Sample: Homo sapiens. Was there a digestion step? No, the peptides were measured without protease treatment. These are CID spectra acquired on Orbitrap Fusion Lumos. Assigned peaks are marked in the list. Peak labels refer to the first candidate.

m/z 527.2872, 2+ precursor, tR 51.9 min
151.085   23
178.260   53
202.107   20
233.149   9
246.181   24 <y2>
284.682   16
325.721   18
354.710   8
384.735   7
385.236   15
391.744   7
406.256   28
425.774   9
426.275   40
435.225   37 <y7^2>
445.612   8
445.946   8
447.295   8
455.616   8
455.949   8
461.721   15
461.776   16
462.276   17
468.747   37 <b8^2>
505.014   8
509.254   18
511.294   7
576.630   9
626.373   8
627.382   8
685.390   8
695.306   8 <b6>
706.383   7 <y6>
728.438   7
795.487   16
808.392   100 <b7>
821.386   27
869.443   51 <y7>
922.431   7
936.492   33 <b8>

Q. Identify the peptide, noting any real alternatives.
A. ALYAM(+15.99)EIKV
Probability: 95%
Other candidates: -